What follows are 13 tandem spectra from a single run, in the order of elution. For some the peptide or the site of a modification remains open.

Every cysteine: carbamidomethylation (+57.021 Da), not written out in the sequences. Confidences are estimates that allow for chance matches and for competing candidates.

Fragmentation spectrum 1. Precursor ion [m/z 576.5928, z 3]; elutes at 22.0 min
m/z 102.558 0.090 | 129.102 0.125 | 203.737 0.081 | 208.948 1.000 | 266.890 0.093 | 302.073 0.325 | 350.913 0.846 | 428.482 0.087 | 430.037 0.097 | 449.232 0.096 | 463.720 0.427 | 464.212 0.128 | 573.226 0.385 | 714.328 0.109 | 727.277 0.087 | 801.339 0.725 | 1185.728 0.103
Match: DRDADIDPNEHSSAGK via the M+1 peak
Certainty: tentative
Other possibilities: n/a
Labelled peaks:
m/z 102.558 0.090 <?> | 129.102 0.125 <y1-H2O+> | 203.737 0.081 <?> | 208.948 1.000 <?> | 266.890 0.093 <?> | 302.073 0.325 <?> | 350.913 0.846 <?> | 428.482 0.087 <?> | 430.037 0.097 <?> | 449.232 0.096 <y5+> | 463.720 0.427 <y9++> | 464.212 0.128 <?> | 573.226 0.385 <b5+> | 714.328 0.109 <?> | 727.277 0.087 <?> | 801.339 0.725 <b7+> | 1185.728 0.103 <?>

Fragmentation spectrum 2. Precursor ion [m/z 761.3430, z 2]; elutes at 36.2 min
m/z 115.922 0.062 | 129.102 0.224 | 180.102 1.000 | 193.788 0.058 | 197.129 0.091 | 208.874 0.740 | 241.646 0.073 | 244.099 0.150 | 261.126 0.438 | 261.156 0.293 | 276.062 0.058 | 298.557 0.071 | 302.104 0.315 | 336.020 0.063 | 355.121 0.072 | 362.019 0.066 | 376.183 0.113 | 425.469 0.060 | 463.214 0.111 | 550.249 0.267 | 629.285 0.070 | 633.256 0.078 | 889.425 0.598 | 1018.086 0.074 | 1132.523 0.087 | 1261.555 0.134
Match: LM(ox)EQDPELSSN(deam)NK
Certainty: tentative
Other possibilities: IM(ox)EQDPELSSN(deam)NK, tentative
Labelled peaks (first sequence):
m/z 115.922 0.062 <?> | 129.102 0.224 <y1-H2O+> | 180.102 1.000 <?> | 193.788 0.058 <?> | 197.129 0.091 <b2-CH4SO+> | 208.874 0.740 <?> | 241.646 0.073 <?> | 244.099 0.150 <?> | 261.126 0.438 <b2+> | 261.156 0.293 <y2+> | 276.062 0.058 <?> | 298.557 0.071 <?> | 302.104 0.315 <?> | 336.020 0.063 <?> | 355.121 0.072 <?> | 362.019 0.066 <?> | 376.183 0.113 <y3+> | 425.469 0.060 <?> | 463.214 0.111 <y4+> | 550.249 0.267 <y5+> | 629.285 0.070 <?> | 633.256 0.078 <b5+> | 889.425 0.598 <y8+> | 1018.086 0.074 <?> | 1132.523 0.087 <y10+> | 1261.555 0.134 <y11+>

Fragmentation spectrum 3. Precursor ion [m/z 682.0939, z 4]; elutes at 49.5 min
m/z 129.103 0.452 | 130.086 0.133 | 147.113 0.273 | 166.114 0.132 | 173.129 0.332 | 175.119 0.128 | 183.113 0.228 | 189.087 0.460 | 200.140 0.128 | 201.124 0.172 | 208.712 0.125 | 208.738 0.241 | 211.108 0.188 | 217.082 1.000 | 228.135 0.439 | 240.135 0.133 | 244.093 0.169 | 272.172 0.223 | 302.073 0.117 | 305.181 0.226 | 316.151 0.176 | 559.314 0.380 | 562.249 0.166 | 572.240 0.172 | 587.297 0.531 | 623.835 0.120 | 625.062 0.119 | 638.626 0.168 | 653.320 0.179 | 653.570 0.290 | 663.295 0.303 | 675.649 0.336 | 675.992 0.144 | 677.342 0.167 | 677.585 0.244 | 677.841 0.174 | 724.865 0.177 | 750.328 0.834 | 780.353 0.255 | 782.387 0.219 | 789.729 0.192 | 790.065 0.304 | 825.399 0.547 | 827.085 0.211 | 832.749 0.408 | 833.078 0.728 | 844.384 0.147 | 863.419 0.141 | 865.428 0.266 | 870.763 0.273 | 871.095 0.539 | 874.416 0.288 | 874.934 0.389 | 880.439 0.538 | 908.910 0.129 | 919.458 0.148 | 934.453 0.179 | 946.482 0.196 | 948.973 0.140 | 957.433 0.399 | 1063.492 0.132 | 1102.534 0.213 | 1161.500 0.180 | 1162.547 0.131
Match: LNENVEKHPVDSDEVRESELVSAK via the M+2 peak
Certainty: good
Other possibilities: n/a
Backbone bonds with an ion: 11 of 23
Labelled peaks:
m/z 129.103 0.452 <y1-H2O+> | 130.086 0.133 <y1-NH3+> | 147.113 0.273 <y1+> | 166.114 0.132 <?> | 173.129 0.332 <?> | 175.119 0.128 <?> | 183.113 0.228 <?> | 189.087 0.460 <?> | 200.140 0.128 <a2+> | 201.124 0.172 <y2-NH3+> | 208.712 0.125 <?> | 208.738 0.241 <?> | 211.108 0.188 <b2-NH3+> | 217.082 1.000 <?> | 228.135 0.439 <b2+> | 240.135 0.133 <?> | 244.093 0.169 <?> | 272.172 0.223 <?> | 302.073 0.117 <?> | 305.181 0.226 <y3+> | 316.151 0.176 <?> | 559.314 0.380 <y10++> | 562.249 0.166 <?> | 572.240 0.172 <?> | 587.297 0.531 <y16+++> | 623.835 0.120 <y11++> | 625.062 0.119 <?> | 638.626 0.168 <?> | 653.320 0.179 <y23++++> | 653.570 0.290 <y23++++ 13C> | 663.295 0.303 <?> | 675.649 0.336 <?> | 675.992 0.144 <?> | 677.342 0.167 <prec-NH3++++> | 677.585 0.244 <?> | 677.841 0.174 <?> | 724.865 0.177 <y13++> | 750.328 0.834 <?> | 780.353 0.255 <?> | 782.387 0.219 <y14++> | 789.729 0.192 <y21+++> | 790.065 0.304 <y21+++ 13C> | 825.399 0.547 <?> | 827.085 0.211 <?> | 832.749 0.408 <y22+++> | 833.078 0.728 <y22+++ 13C> | 844.384 0.147 <b15-H2O++> | 863.419 0.141 <?> | 865.428 0.266 <?> | 870.763 0.273 <y23+++> | 871.095 0.539 <y23+++ 13C> | 874.416 0.288 <?> | 874.934 0.389 <?> | 880.439 0.538 <y16++> | 908.910 0.129 <?> | 919.458 0.148 <?> | 934.453 0.179 <?> | 946.482 0.196 <b8-H2O+> | 948.973 0.140 <y17++> | 957.433 0.399 <?> | 1063.492 0.132 <?> | 1102.534 0.213 <?> | 1161.500 0.180 <?> | 1162.547 0.131 <?>

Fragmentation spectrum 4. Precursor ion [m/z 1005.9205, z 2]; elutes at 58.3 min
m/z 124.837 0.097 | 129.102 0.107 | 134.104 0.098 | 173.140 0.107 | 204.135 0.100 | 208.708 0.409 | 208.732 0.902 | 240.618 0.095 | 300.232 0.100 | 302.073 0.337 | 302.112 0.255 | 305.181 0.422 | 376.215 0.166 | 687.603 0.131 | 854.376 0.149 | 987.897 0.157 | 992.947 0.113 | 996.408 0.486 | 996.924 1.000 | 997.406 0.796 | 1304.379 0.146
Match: QYDDDRSEFGGFGCATGK via the M+1 peak
Certainty: tentative
Other possibilities: n/a
Labelled peaks:
m/z 124.837 0.097 <?> | 129.102 0.107 <y1-H2O+> | 134.104 0.098 <?> | 173.140 0.107 <?> | 204.135 0.100 <y2+> | 208.708 0.409 <?> | 208.732 0.902 <?> | 240.618 0.095 <?> | 300.232 0.100 <?> | 302.073 0.337 <?> | 302.112 0.255 <?> | 305.181 0.422 <y3+> | 376.215 0.166 <y4+> | 687.603 0.131 <?> | 854.376 0.149 <y9+> | 987.897 0.157 <?> | 992.947 0.113 <?> | 996.408 0.486 <prec-H2O++> | 996.924 1.000 <prec-NH3++> | 997.406 0.796 <?> | 1304.379 0.146 <?>

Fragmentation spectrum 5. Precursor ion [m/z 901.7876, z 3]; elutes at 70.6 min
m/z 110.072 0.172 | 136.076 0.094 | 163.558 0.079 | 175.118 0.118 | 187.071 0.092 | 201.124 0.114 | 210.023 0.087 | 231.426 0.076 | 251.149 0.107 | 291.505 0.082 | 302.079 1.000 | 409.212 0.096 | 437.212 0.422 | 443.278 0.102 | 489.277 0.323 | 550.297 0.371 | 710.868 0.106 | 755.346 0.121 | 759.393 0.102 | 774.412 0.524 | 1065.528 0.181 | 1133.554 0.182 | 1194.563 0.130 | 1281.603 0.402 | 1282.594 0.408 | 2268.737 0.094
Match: GEIHITVNKGEEISEYQGLDSINR via the M+2 peak
Certainty: fair
Other possibilities: GEIHITVN(deam)KGEEISEYQGLDSINR via the M+1 peak, speculative
Source protein: DDT domain-containing protein DDR4 (At5g25580, A0A178UG69)
Labelled peaks (first sequence):
m/z 110.072 0.172 <immonium H> | 136.076 0.094 <immonium Y> | 163.558 0.079 <?> | 175.118 0.118 <y1+> | 187.071 0.092 <b2+> | 201.124 0.114 <TV internal> | 210.023 0.087 <?> | 231.426 0.076 <?> | 251.149 0.107 <IH internal> | 291.505 0.082 <?> | 302.079 1.000 <?> | 409.212 0.096 <?> | 437.212 0.422 <b4+> | 443.278 0.102 <?> | 489.277 0.323 <y4+> | 550.297 0.371 <b5+> | 710.868 0.106 <b13++> | 755.346 0.121 <?> | 759.393 0.102 <?> | 774.412 0.524 <y7+> | 1065.528 0.181 <y9+> | 1133.554 0.182 <?> | 1194.563 0.130 <y10+> | 1281.603 0.402 <y11+> | 1282.594 0.408 <?> | 2268.737 0.094 <?>

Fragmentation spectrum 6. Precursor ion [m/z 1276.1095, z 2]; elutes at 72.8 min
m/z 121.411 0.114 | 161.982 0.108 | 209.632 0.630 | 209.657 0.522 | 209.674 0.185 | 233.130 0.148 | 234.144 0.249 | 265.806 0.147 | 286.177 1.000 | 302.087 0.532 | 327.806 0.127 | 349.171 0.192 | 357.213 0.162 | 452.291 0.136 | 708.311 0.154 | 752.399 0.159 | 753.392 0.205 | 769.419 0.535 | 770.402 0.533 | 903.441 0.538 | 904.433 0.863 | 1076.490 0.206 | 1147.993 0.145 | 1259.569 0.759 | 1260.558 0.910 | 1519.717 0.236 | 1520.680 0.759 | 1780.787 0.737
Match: TAILANNAPYPYPSGDPVTEEN(deam)SK via the M+2 peak
Certainty: good
Other possibilities: n/a
Backbone bonds with an ion: 9 of 23
Labelled peaks:
m/z 121.411 0.114 <?> | 161.982 0.108 <?> | 209.632 0.630 <?> | 209.657 0.522 <?> | 209.674 0.185 <?> | 233.130 0.148 <?> | 234.144 0.249 <y2+> | 265.806 0.147 <?> | 286.177 1.000 <b3+> | 302.087 0.532 <?> | 327.806 0.127 <?> | 349.171 0.192 <y3+> | 357.213 0.162 <?> | 452.291 0.136 <b5-H2O+> | 708.311 0.154 <y6+> | 752.399 0.159 <b8-NH3+> | 753.392 0.205 <?> | 769.419 0.535 <b8+> | 770.402 0.533 <?> | 903.441 0.538 <?> | 904.433 0.863 <y8+> | 1076.490 0.206 <y10+> | 1147.993 0.145 <?> | 1259.569 0.759 <?> | 1260.558 0.910 <y12+> | 1519.717 0.236 <?> | 1520.680 0.759 <y14+> | 1780.787 0.737 <y16+>

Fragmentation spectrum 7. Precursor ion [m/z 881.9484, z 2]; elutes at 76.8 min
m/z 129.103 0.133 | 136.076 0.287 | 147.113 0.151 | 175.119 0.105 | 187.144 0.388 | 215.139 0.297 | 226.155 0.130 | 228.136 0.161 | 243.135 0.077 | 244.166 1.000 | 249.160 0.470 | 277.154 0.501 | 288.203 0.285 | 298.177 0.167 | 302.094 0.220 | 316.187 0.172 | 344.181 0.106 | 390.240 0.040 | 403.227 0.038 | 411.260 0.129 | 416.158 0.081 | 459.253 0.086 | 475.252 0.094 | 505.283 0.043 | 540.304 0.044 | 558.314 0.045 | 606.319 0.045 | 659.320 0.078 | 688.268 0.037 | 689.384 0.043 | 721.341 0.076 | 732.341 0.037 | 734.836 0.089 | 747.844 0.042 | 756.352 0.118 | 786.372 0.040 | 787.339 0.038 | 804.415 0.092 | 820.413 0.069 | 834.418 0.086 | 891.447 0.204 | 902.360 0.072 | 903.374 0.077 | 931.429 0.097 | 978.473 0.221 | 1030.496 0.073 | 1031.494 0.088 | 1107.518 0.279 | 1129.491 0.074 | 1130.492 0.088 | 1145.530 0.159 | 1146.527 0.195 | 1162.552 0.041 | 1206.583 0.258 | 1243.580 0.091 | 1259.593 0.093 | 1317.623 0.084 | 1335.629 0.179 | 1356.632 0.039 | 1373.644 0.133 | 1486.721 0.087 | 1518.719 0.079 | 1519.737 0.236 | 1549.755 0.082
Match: YLLNLDVNSAHYDPK via the M+1 peak
Certainty: good
Other possibilities: YLLN(deam)LDVNSAHYDPK, speculative
Backbone bonds with an ion: 8 of 14
Labelled peaks (first sequence):
m/z 129.103 0.133 <y1-H2O+> | 136.076 0.287 <immonium Y> | 147.113 0.151 <y1+> | 175.119 0.105 <?> | 187.144 0.388 <?> | 215.139 0.297 <?> | 226.155 0.130 <y2-H2O+> | 228.136 0.161 <?> | 243.135 0.077 <?> | 244.166 1.000 <y2+> | 249.160 0.470 <a2+> | 277.154 0.501 <b2+> | 288.203 0.285 <?> | 298.177 0.167 <?> | 302.094 0.220 <?> | 316.187 0.172 <?> | 344.181 0.106 <?> | 390.240 0.040 <b3+> | 403.227 0.038 <?> | 411.260 0.129 <?> | 416.158 0.081 <HYD internal> | 459.253 0.086 <?> | 475.252 0.094 <?> | 505.283 0.043 <?> | 540.304 0.044 <?> | 558.314 0.045 <?> | 606.319 0.045 <?> | 659.320 0.078 <y5+> | 688.268 0.037 <?> | 689.384 0.043 <?> | 721.341 0.076 <?> | 732.341 0.037 <?> | 734.836 0.089 <?> | 747.844 0.042 <?> | 756.352 0.118 <?> | 786.372 0.040 <?> | 787.339 0.038 <?> | 804.415 0.092 <?> | 820.413 0.069 <?> | 834.418 0.086 <?> | 891.447 0.204 <?> | 902.360 0.072 <?> | 903.374 0.077 <?> | 931.429 0.097 <y8+> | 978.473 0.221 <?> | 1030.496 0.073 <y9+> | 1031.494 0.088 <y9+ 13C> | 1107.518 0.279 <?> | 1129.491 0.074 <?> | 1130.492 0.088 <?> | 1145.530 0.159 <y10+> | 1146.527 0.195 <y10+ 13C> | 1162.552 0.041 <?> | 1206.583 0.258 <?> | 1243.580 0.091 <?> | 1259.593 0.093 <?> | 1317.623 0.084 <?> | 1335.629 0.179 <?> | 1356.632 0.039 <?> | 1373.644 0.133 <?> | 1486.721 0.087 <?> | 1518.719 0.079 <b13+> | 1519.737 0.236 <?> | 1549.755 0.082 <?>
Likely also present: TITLEVQSSDTIDNVK [z=2] - b2+ 215.139, b3+ 316.187, y4+ 475.252, b5+ 558.314, y6+ 689.384, y7+ 804.415, y8+ 891.447, y9+ 978.473

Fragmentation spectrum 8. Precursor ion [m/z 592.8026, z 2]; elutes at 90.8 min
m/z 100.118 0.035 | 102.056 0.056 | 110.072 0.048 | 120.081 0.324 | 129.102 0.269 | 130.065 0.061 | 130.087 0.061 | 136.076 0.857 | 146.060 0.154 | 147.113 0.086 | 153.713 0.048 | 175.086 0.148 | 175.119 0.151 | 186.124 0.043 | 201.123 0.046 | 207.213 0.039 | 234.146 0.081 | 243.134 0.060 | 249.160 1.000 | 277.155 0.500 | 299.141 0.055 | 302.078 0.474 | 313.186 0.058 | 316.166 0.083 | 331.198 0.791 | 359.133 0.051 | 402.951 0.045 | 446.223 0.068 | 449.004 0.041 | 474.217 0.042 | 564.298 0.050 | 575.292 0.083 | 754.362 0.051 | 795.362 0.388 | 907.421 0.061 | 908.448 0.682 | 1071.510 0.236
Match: IYLW(ox)FDPSK
Certainty: fair
Other possibilities: n/a
Labelled peaks:
m/z 100.118 0.035 <?> | 102.056 0.056 <?> | 110.072 0.048 <?> | 120.081 0.324 <immonium F> | 129.102 0.269 <y1-H2O+> | 130.065 0.061 <?> | 130.087 0.061 <y1-NH3+> | 136.076 0.857 <immonium Y> | 146.060 0.154 <?> | 147.113 0.086 <y1+> | 153.713 0.048 <?> | 175.086 0.148 <?> | 175.119 0.151 <?> | 186.124 0.043 <?> | 201.123 0.046 <?> | 207.213 0.039 <?> | 234.146 0.081 <y2+> | 243.134 0.060 <?> | 249.160 1.000 <a2+> | 277.155 0.500 <b2+> | 299.141 0.055 <?> | 302.078 0.474 <?> | 313.186 0.058 <y3-H2O+> | 316.166 0.083 <LW(ox) internal> | 331.198 0.791 <y3+> | 359.133 0.051 <?> | 402.951 0.045 <?> | 446.223 0.068 <y4+> | 449.004 0.041 <?> | 474.217 0.042 <?> | 564.298 0.050 <?> | 575.292 0.083 <y5-H2O+> | 754.362 0.051 <?> | 795.362 0.388 <y6+> | 907.421 0.061 <?> | 908.448 0.682 <y7+> | 1071.510 0.236 <y8+>

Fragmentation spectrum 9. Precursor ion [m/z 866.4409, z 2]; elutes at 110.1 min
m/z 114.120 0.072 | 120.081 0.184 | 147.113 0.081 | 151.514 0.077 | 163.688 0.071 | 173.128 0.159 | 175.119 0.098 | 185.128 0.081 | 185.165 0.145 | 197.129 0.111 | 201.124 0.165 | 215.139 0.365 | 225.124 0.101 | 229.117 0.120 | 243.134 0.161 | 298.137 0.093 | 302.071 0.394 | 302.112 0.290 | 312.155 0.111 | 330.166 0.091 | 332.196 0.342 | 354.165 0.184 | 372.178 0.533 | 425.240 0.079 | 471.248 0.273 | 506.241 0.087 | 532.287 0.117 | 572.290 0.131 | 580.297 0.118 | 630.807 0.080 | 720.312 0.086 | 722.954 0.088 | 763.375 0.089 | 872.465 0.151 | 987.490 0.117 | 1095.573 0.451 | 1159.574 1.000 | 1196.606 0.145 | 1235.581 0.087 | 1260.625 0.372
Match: EIEVTPAEVAEQLM(ox)R via the M+1 peak
Certainty: fair
Other possibilities: n/a
Labelled peaks:
m/z 114.120 0.072 <?> | 120.081 0.184 <?> | 147.113 0.081 <?> | 151.514 0.077 <?> | 163.688 0.071 <?> | 173.128 0.159 <VT-CO internal> | 175.119 0.098 <y1+> | 185.128 0.081 <?> | 185.165 0.145 <?> | 197.129 0.111 <?> | 201.124 0.165 <VT internal> | 215.139 0.365 <a2+> | 225.124 0.101 <b2-H2O+> | 229.117 0.120 <EV internal> | 243.134 0.161 <b2+> | 298.137 0.093 <PAE internal> | 302.071 0.394 <?> | 302.112 0.290 <?> | 312.155 0.111 <EVT-H2O internal> | 330.166 0.091 <EVT internal> | 332.196 0.342 <?> | 354.165 0.184 <b3-H2O+> | 372.178 0.533 <b3+> | 425.240 0.079 <?> | 471.248 0.273 <b4+> | 506.241 0.087 <?> | 532.287 0.117 <?> | 572.290 0.131 <b5+> | 580.297 0.118 <y10++> | 630.807 0.080 <y11++> | 720.312 0.086 <?> | 722.954 0.088 <?> | 763.375 0.089 <y6+> | 872.465 0.151 <?> | 987.490 0.117 <?> | 1095.573 0.451 <y10-CH4SO+> | 1159.574 1.000 <y10+> | 1196.606 0.145 <?> | 1235.581 0.087 <?> | 1260.625 0.372 <y11+>

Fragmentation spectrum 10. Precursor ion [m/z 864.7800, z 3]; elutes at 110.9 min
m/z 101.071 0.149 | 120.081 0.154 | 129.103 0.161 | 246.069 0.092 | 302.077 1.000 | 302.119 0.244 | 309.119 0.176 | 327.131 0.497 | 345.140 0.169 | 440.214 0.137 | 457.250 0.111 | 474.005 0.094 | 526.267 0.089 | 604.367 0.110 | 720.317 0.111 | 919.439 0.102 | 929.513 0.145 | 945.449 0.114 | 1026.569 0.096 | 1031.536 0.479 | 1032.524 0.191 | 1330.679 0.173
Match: ESQLFEPFGILGLEPGASDSEIKK via the M+1 peak
Certainty: tentative
Other possibilities: n/a
Labelled peaks:
m/z 101.071 0.149 <immonium Q> | 120.081 0.154 <immonium F> | 129.103 0.161 <y1-H2O+> | 246.069 0.092 <?> | 302.077 1.000 <?> | 302.119 0.244 <?> | 309.119 0.176 <?> | 327.131 0.497 <b3-H2O+> | 345.140 0.169 <b3+> | 440.214 0.137 <b4-H2O+> | 457.250 0.111 <?> | 474.005 0.094 <?> | 526.267 0.089 <?> | 604.367 0.110 <y5+> | 720.317 0.111 <?> | 919.439 0.102 <?> | 929.513 0.145 <?> | 945.449 0.114 <?> | 1026.569 0.096 <?> | 1031.536 0.479 <y10+> | 1032.524 0.191 <?> | 1330.679 0.173 <y13+>

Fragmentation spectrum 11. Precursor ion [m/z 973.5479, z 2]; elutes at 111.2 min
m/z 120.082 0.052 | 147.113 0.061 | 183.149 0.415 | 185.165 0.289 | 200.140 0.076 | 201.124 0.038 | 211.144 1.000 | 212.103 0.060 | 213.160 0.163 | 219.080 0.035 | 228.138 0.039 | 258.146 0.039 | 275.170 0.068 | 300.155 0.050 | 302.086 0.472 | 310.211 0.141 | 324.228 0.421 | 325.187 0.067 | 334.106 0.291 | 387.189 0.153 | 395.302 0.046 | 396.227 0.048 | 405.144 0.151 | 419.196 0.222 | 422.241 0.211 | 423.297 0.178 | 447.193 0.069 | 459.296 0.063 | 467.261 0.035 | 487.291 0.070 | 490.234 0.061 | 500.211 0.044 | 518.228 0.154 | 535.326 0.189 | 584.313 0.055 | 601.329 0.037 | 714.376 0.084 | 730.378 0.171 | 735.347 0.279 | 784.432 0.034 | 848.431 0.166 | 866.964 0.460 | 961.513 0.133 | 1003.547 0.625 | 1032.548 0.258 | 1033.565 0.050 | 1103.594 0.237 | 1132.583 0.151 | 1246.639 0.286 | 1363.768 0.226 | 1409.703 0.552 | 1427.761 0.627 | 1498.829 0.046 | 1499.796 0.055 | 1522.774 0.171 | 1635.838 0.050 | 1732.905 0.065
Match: VIPLIYNEPEEILFQK via the M+1 peak
Certainty: good
Other possibilities: n/a
Backbone bonds with an ion: 11 of 15
Labelled peaks:
m/z 120.082 0.052 <immonium F> | 147.113 0.061 <y1+> | 183.149 0.415 <?> | 185.165 0.289 <a2+> | 200.140 0.076 <?> | 201.124 0.038 <?> | 211.144 1.000 <?> | 212.103 0.060 <?> | 213.160 0.163 <b2+> | 219.080 0.035 <?> | 228.138 0.039 <?> | 258.146 0.039 <y2-NH3+> | 275.170 0.068 <y2+> | 300.155 0.050 <?> | 302.086 0.472 <?> | 310.211 0.141 <b3+> | 324.228 0.421 <IPL internal> | 325.187 0.067 <?> | 334.106 0.291 <?> | 387.189 0.153 <?> | 395.302 0.046 <a4+> | 396.227 0.048 <?> | 405.144 0.151 <?> | 419.196 0.222 <?> | 422.241 0.211 <y3+> | 423.297 0.178 <b4+> | 447.193 0.069 <?> | 459.296 0.063 <?> | 467.261 0.035 <?> | 487.291 0.070 <PLIY internal> | 490.234 0.061 <?> | 500.211 0.044 <?> | 518.228 0.154 <?> | 535.326 0.189 <y4+> | 584.313 0.055 <?> | 601.329 0.037 <?> | 714.376 0.084 <?> | 730.378 0.171 <PLIYNE internal> | 735.347 0.279 <?> | 784.432 0.034 <?> | 848.431 0.166 <?> | 866.964 0.460 <y14++> | 961.513 0.133 <?> | 1003.547 0.625 <y8+> | 1032.548 0.258 <?> | 1033.565 0.050 <?> | 1103.594 0.237 <?> | 1132.583 0.151 <y9+> | 1246.639 0.286 <y10+> | 1363.768 0.226 <?> | 1409.703 0.552 <y11+> | 1427.761 0.627 <?> | 1498.829 0.046 <?> | 1499.796 0.055 <?> | 1522.774 0.171 <y12+> | 1635.838 0.050 <y13+> | 1732.905 0.065 <y14+>

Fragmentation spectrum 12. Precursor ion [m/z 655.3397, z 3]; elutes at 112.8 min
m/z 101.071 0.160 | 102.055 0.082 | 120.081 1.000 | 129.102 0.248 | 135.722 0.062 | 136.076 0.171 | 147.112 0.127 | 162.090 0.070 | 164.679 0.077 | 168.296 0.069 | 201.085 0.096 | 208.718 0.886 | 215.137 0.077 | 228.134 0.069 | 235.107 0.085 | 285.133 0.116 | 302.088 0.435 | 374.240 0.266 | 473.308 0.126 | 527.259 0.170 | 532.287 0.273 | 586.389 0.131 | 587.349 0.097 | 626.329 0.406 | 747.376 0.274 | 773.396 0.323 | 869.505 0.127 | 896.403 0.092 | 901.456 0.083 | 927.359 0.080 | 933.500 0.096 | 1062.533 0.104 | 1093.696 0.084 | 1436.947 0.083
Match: FHLEVFQEAEM(ox)LVNIK via the M+1 peak
Certainty: firm
Other possibilities: n/a
Backbone bonds with an ion: 10 of 15 | Source protein: DNA-directed RNA polymerases II and IV subunit 5A (NRPB5A, O81098)
Labelled peaks:
m/z 101.071 0.160 <immonium Q> | 102.055 0.082 <immonium E> | 120.081 1.000 <immonium F> | 129.102 0.248 <y1-H2O+> | 135.722 0.062 <?> | 136.076 0.171 <?> | 147.112 0.127 <y1+> | 162.090 0.070 <?> | 164.679 0.077 <?> | 168.296 0.069 <?> | 201.085 0.096 <EA internal> | 208.718 0.886 <?> | 215.137 0.077 <?> | 228.134 0.069 <NI internal> | 235.107 0.085 <?> | 285.133 0.116 <b2+> | 302.088 0.435 <?> | 374.240 0.266 <y3+> | 473.308 0.126 <y4+> | 527.259 0.170 <b4+> | 532.287 0.273 <?> | 586.389 0.131 <y5+> | 587.349 0.097 <?> | 626.329 0.406 <b5+> | 747.376 0.274 <?> | 773.396 0.323 <b6+> | 869.505 0.127 <y8-CH4SO+> | 896.403 0.092 <?> | 901.456 0.083 <b7+> | 927.359 0.080 <?> | 933.500 0.096 <y8+> | 1062.533 0.104 <y9+> | 1093.696 0.084 <?> | 1436.947 0.083 <?>

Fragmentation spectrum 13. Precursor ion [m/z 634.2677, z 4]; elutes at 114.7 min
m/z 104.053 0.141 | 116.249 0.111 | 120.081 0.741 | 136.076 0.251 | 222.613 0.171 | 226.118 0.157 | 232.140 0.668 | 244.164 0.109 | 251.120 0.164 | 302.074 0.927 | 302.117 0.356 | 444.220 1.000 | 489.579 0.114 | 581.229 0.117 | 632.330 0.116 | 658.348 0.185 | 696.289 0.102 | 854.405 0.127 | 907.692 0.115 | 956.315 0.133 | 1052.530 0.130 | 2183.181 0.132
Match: not identified

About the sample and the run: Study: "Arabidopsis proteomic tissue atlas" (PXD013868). Sample from Arabidopsis thaliana. Recorded for this sample: strain: Columbia-0; genotype: wild type. Cleavage enzyme: trypsin. Peptides were fragmented with HCD and the spectra were recorded on Q Exactive HF.